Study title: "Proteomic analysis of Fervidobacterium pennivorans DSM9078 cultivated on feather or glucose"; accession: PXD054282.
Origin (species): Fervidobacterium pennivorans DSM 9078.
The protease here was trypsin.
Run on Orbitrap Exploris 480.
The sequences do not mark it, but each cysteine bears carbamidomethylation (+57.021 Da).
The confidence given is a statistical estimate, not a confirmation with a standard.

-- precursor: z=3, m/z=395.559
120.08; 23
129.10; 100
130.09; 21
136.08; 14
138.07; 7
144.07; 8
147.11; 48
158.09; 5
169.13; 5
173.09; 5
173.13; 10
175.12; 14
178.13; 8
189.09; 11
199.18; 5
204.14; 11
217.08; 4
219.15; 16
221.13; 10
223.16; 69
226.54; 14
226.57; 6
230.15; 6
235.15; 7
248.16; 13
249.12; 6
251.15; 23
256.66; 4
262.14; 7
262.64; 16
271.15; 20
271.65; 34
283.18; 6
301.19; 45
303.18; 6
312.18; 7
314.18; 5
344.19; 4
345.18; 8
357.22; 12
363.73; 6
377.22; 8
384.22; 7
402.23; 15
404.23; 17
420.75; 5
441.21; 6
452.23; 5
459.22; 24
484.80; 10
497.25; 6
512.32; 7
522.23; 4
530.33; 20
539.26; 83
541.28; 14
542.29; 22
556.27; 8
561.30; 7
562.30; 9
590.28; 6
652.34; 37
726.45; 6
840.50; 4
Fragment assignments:
mz,ion
147.11,y1
204.14,y2
301.19,y3
402.23,y4
530.33,y5
726.45,y7
363.73,y7++
840.50,y8
420.75,y8++
484.80,y9++
357.22,y10+++
217.08,b2
345.18,b3
173.09,b3++
459.22,b4
556.27,b5
129.10,y1-H2O
130.09,y1-NH3
283.18,y3-H2O
384.22,y4-H2O
512.32,y5-H2O
256.66,y5-H2O++
441.21,b4-H2O
189.09,a2
344.19,TKN internal
Hits:
1. DTKNPVKTPGK | 99%
Molecular formula: C51H89N15O17; From protein: ABC-type dipeptide transport system, periplasmic component (Ferpe_1462, H9UDD8); Protein positions: 416-426; Residues whose order the peaks leave open: none